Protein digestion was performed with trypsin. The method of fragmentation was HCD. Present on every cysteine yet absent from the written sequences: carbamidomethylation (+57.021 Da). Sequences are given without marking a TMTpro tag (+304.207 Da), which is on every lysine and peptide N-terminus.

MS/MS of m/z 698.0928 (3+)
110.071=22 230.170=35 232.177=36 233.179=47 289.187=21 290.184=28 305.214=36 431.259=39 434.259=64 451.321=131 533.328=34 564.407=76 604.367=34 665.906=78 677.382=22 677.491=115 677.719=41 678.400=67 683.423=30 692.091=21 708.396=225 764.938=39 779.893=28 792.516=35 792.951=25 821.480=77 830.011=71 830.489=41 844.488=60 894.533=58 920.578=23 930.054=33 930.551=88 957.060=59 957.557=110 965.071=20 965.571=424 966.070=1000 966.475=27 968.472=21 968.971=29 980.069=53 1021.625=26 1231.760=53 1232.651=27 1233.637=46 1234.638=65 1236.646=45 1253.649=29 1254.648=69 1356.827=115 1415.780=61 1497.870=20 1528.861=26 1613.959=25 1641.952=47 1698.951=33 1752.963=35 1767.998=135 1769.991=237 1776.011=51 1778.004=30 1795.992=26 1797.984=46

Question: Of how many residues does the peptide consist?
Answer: The peptide has 13 residues.

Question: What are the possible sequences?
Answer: EVATRPLTQDLLK
Reliability: 99%

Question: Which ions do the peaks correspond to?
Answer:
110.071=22[?] 230.170=35[?] 232.177=36[?] 233.179=47[?] 289.187=21[?] 290.184=28[?] 305.214=36[whole tag] 431.259=39[b5++] 434.259=64[b1] 451.321=131[y1] 533.328=34[b2] 564.407=76[y2] 604.367=34[b3] 665.906=78[?] 677.382=22[?] 677.491=115[y3] 677.719=41[?] 678.400=67[?] 683.423=30[?] 692.091=21[p-H2O+++] 708.396=225[b10++] 764.938=39[b11++] 779.893=28[?] 792.516=35[y4] 792.951=25[?] 821.480=77[b12++] 830.011=71[y12++] 830.489=41[?] 844.488=60[b5-NH3] 894.533=58[?] 920.578=23[y5] 930.054=33[?] 930.551=88[?] 957.060=59[?] 957.557=110[?] 965.071=20[?] 965.571=424[?] 966.070=1000[?] 966.475=27[?] 968.472=21[?] 968.971=29[?] 980.069=53[?] 1021.625=26[y6] 1231.760=53[y8] 1232.651=27[?] 1233.637=46[?] 1234.638=65[?] 1236.646=45[?] 1253.649=29[?] 1254.648=69[?] 1356.827=115[?] 1415.780=61[b10] 1497.870=20[?] 1528.861=26[b11] 1613.959=25[a12] 1641.952=47[b12] 1698.951=33[?] 1752.963=35[?] 1767.998=135[?] 1769.991=237[?] 1776.011=51[?] 1778.004=30[?] 1795.992=26[?] 1797.984=46[?]

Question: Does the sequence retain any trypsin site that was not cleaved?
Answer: No, none.